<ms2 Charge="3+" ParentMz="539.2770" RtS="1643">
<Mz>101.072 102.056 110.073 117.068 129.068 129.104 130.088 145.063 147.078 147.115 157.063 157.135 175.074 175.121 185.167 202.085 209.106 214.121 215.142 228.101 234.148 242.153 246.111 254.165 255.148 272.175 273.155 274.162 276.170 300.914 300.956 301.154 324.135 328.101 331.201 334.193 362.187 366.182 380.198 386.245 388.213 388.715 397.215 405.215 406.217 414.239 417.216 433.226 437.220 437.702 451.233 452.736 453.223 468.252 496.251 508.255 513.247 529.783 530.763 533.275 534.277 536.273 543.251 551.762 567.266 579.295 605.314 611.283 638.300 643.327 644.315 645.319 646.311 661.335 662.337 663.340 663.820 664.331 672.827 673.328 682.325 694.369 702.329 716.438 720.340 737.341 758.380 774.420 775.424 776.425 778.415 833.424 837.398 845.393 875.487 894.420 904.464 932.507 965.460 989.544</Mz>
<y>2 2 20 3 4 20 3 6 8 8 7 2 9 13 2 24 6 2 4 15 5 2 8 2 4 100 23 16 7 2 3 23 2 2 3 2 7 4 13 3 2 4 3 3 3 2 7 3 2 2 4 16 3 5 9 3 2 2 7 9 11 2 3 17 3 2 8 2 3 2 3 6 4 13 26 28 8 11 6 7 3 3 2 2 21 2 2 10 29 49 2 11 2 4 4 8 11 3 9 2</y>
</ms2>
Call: ELHAGAQANSHLDPR [fairly high, 90%]
Chemical formula: C67H106N24O23; Mass error: +14.2 ppm; Matched intensity: 26%; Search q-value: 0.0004; Taxon: Leuconostoc gelidum; Order not fixed by the main ion series: E1-H3, Q7-D13
Fragment matches:
m/z 101.07: Q immonium
m/z 102.06: a1
m/z 110.07: H immonium
m/z 175.12: y1
m/z 215.14: a2
m/z 254.17: y2-H2O
m/z 255.15: y2-NH3
m/z 272.18: y2
m/z 362.19: b3-H2O
m/z 366.18: int HLD
m/z 380.20: b3
m/z 433.23: b4-H2O
m/z 451.23: b4
m/z 508.26: b5
m/z 533.28: precursor-H2O+++
m/z 579.30: b6
m/z 663.82: b13-H2O++
m/z 672.83: b13++
m/z 673.33: b13++ iso1
Probable second peptide in the scan: SGGVIQQETR, 2+, precursor 537.79. Ions: b2 145.06, b3 202.09, y2 276.17, b4 301.15, y3 405.22, b5 414.24, y5 661.34, y6 774.42

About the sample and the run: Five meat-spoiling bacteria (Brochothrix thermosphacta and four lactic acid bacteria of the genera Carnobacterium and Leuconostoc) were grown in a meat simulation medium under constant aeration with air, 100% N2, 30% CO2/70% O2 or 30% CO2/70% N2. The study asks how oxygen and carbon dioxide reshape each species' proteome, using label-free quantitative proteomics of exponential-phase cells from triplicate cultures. Sample conditions: material: bacterial cells; medium: meat simulation medium; time: exponential growth phase. The protein sample was treated with trypsin for digestion. The peptide ions were fragmented by HCD; the mass spectrometer was Q Exactive HF-X.